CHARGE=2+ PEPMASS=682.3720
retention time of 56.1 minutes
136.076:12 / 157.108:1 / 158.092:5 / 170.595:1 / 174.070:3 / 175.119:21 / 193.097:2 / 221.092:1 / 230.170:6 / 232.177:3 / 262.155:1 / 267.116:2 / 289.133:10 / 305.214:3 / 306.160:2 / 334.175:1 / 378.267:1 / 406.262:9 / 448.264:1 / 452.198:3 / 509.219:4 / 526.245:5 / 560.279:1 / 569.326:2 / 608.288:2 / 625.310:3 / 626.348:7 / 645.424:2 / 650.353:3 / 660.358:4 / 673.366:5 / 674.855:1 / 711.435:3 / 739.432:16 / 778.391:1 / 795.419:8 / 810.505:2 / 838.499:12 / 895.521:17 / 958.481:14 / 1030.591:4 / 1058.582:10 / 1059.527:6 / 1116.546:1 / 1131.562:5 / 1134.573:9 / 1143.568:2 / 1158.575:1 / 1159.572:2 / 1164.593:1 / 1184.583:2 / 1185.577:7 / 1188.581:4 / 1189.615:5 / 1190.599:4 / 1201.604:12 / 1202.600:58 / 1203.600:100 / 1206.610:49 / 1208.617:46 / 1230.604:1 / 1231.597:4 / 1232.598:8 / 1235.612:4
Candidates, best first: {"[+304.2071]-TYGLVGYMR": 0.99}
Modified residues: a TMTpro tag on the N-terminus
Formula: C56[13C]7H99N13[15N]2O16S
Cleavages seen: 8 of 8
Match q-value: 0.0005
Protein: NEDD8-activating enzyme E1 regulatory subunit (Nae1, Q8VBW6)
Protein positions: 155-163
Taxon: Mus musculus
Fragment matches: {"immonium Y": 136.076, "y(1)-H2O": 157.108, "y(1)-NH3": 158.092, "y(1)": 175.119, "y(2)-NH3": 289.133, "whole tag": 305.214, "y(2)": 306.160, "YGL internal": 334.175, "a(1)": 378.267, "b(1)": 406.262, "y(3)-NH3": 452.198, "y(4)-NH3": 509.219, "y(4)": 526.245, "b(2)": 569.326, "y(5)-NH3": 608.288, "y(5)": 625.310, "b(3)": 626.348, "p-H2O++": 673.366, "a(4)": 711.435, "b(4)": 739.432, "y(7)-NH3": 778.391, "y(7)": 795.419, "a(5)": 810.505, "b(5)": 838.499, "b(6)": 895.521, "y(8)": 958.481, "a(7)": 1030.591, "b(7)": 1058.582, "b(8)": 1189.615}

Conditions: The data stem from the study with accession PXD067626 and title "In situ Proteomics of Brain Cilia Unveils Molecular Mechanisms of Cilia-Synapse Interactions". Source organism: Mus musculus. Recorded for this sample: extract: streptavidin-enriched biotinylated proteins; fraction: fraction 9. Protein cleavage by trypsin. Fragmentation method: HCD.